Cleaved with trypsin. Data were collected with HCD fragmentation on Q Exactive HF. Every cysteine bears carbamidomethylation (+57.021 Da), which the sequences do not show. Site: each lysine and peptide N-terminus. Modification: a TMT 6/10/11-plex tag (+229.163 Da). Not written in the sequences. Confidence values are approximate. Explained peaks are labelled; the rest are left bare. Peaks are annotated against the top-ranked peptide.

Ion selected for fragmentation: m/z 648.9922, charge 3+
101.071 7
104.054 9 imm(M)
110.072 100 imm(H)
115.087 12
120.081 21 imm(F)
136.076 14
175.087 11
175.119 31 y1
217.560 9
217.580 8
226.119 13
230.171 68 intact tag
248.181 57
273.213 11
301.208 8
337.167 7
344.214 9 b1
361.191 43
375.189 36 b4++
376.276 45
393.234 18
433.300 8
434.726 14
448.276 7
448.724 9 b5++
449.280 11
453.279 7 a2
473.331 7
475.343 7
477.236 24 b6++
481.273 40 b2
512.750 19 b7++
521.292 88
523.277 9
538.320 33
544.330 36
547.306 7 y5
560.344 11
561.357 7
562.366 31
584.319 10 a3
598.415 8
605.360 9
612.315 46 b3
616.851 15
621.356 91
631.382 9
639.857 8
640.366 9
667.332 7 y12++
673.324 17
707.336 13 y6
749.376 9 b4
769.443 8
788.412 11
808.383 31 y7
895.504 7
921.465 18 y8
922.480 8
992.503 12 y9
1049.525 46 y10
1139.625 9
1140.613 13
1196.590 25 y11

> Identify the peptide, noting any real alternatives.
NHMHFGAITCAMGIR
Confidence: 0.99
Also possible: none found